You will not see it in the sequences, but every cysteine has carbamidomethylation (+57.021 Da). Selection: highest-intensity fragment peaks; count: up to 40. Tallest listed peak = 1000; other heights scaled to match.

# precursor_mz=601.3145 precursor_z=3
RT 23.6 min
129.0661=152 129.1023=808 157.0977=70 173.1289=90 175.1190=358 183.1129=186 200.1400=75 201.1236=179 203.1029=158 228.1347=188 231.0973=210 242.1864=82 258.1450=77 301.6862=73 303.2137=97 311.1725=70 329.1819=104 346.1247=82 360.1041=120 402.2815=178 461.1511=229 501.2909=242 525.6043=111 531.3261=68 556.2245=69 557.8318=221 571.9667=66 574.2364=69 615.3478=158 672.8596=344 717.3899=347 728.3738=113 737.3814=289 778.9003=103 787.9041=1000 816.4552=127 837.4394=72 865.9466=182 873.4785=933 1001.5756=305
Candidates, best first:
  AGVTEDDLKGVDAEVKR, almost certain, 99%
Monoisotopic mass: 1800.9218 Da | Matched intensity: 98% | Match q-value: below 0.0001 | From protein: Pyruvate dehydrogenase E1 component subunit alpha (pdhA, A0A0H3C8U6) | Residues: 297-313 | Protein's organism: Caulobacter vibrioides
What each peak is: [(129.0661, "b_2"), (129.1023, "internal-GV-CO"), (157.0977, "internal-GV"), (173.1289, "internal-VT-CO"), (175.1190, "y_1"), (183.1129, "internal-VT-H2O"), (200.1400, "a_3"), (201.1236, "internal-VT"), (203.1029, "internal-TE-CO"), (228.1347, "b_3"), (231.0973, "internal-TE"), (242.1864, "internal-LK"), (258.1450, "internal-GVT"), (301.6862, "y_5(2+)"), (303.2137, "y_2"), (311.1725, "b_4-H2O"), (329.1819, "b_4"), (346.1247, "internal-TED"), (360.1041, "internal-EDD"), (402.2815, "y_3"), (461.1511, "internal-TEDD"), (501.2909, "y_9(2+)"), (525.6043, "y_14(3+)"), (531.3261, "y_4"), (557.8318, "y_10(2+)"), (615.3478, "y_11(2+)"), (672.8596, "y_12(2+)"), (717.3899, "y_6"), (728.3738, "y_13-H2O(2+)"), (737.3814, "y_13(2+)"), (778.9003, "y_14-H2O(2+)"), (787.9041, "y_14(2+)"), (816.4552, "y_7"), (837.4394, "y_15(2+)"), (865.9466, "y_16(2+)"), (873.4785, "y_8"), (1001.5756, "y_9")]

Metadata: Species: Caulobacter vibrioides. Conditions of this sample: strain: NA1000 derivative; material: cells; extract: anti-FLAG co-immunoprecipitation after formaldehyde crosslinking. The peptides result from digestion with trypsin. Fragmentation by HCD; spectra measured on Q Exactive Plus.